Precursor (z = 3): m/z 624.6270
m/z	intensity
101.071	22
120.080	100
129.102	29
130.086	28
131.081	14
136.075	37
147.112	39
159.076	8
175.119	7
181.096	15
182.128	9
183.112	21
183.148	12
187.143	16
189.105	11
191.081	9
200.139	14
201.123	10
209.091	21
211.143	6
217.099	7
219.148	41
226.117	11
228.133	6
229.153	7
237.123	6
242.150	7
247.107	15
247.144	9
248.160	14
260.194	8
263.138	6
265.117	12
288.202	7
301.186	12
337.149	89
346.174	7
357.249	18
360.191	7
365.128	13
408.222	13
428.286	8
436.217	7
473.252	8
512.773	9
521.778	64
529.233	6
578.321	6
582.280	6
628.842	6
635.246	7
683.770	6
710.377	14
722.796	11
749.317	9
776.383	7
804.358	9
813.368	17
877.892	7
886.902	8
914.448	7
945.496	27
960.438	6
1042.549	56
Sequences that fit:
  VFSNGADLSGVTEEAPLK, carrying a calcium ion in place of two protons (+37.947 Da) at an undetermined site [weak]
Observed mass: 1870.859 Da
Ion assignments:
ion	m/z
F immonium	120.08
a2	219.15
y1	147.11
y1-H2O	129.10
y1-NH3	130.09
y3	357.25
y16 2+	813.37
b2	247.14
y16-H2O 2+	804.36
y17 2+	886.90
y2	260.19
y4	428.29
y17-H2O 2+	877.89

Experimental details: The study's record names Mycobacterium tuberculosis and Homo sapiens. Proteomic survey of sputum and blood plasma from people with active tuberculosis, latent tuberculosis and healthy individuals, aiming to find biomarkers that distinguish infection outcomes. Experimental condition: extract: FASP tryptic digest. The proteins were cleaved with trypsin. The instrument was Q Exactive, and the fragmentation method was HCD.